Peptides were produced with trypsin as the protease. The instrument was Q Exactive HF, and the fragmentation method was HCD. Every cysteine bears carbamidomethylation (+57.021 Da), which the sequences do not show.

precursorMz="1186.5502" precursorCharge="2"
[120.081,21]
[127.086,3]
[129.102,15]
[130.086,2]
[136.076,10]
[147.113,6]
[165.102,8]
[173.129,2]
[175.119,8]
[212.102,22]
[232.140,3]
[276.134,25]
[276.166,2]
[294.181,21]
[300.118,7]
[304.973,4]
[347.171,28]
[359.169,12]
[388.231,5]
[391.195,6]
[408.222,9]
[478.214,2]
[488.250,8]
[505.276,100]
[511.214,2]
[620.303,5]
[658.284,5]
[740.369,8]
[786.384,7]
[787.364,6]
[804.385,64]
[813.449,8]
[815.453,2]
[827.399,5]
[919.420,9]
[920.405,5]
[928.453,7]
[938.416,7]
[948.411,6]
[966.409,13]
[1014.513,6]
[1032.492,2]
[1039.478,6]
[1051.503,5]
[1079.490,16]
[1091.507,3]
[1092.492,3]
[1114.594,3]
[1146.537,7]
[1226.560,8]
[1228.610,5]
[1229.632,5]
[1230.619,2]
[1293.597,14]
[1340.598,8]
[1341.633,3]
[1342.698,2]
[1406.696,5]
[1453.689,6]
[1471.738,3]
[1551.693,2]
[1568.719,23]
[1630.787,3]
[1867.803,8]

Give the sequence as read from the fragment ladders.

In neutral form, the 2+ precursor at m/z 1186.5502 has a mass of 2371.086 Da.

y-ion series, C-terminus onward, starting at 19.018 (water plus a proton):
y1 147.113: +128.095 = K
y2 294.181: +147.068 = F
y3 408.222: +114.041 = N
y4 505.276: +97.054 = P
y5 620.303: +115.027 = D
y7 804.385: +184.082 = a gap that could be P + S
y8 919.420: +115.035 = D
y9 1032.492: +113.072 = L/I
y10 1146.537: +114.045 = N
y11 1293.597: +147.060 = F
y12 1406.696: +113.099 = L/I
y14 1630.787: +224.091 = a gap that could be H + S
Gap from the last y ion to MH+: 741.31 = a stretch that the mass alone does not identify

b series, N-terminal residue first, counted from a proton (1.007):
b2 276.134: +275.127 = a gap that could be F + Q, or K + M(+15.99)
b3 347.171: +71.037 = A
b4 478.214: +131.043 = M
b? 966.409: +488.195 = a stretch that the mass alone does not identify
b? 1079.490: +113.081 = L/I
b? 1226.560: +147.070 = F
b? 1340.598: +114.038 = N
b? 1453.689: +113.091 = L/I
b? 1568.719: +115.030 = D

Given the precursor mass, the b ion at 478.214 and the y ion at 1630.787 break bonds that are 264.10 apart: a gap that could be T + Y

Together the steps give <gap 275.127>AM<gap 264.10><gap 224.091>LFNLD<gap 184.082>DPNFK, with each open stretch written as its mass. Mass does not tell L from I, so L stands for either.

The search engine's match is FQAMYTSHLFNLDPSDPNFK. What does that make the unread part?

FQ accounts for the 275.127 gap (calc. 275.127).
YT accounts for the 264.10 gap (calc. 264.111).
SH accounts for the 224.091 gap (calc. 224.091).
PS accounts for the 184.082 gap (calc. 184.085).
Calculated mass 2371.094 Da; observed 2371.086 Da.

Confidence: 0.99
Marked peaks:
- y1, 147.113
- y2, 294.181
- y3, 408.222
- y4, 505.276
- y5, 620.303
- y7, 804.385
- y8, 919.420
- y9, 1032.492
- y10, 1146.537
- y11, 1293.597
- y12, 1406.696
- y14, 1630.787
- b2, 276.134
- b3, 347.171
- b4, 478.214
- b8, 966.409
- b9, 1079.490
- b10, 1226.560
- b11, 1340.598
- b12, 1453.689
- b13, 1568.719
- b16, 1867.803
- y1-H2O, 129.102
- y1-NH3, 130.086
- y3-NH3, 391.195
- y4-NH3, 488.250
- y7-H2O, 786.384
- y7-NH3, 787.364
- b8-H2O, 948.411
- b13-NH3, 1551.693
- a8, 938.416
- a9, 1051.503
- internal PN, 212.102
- internal DPS, 300.118
- internal PNF, 359.169
- internal PSDPN, 511.214
- internal PSDPNF, 658.284
- imm(F), 120.081
- imm(Y), 136.076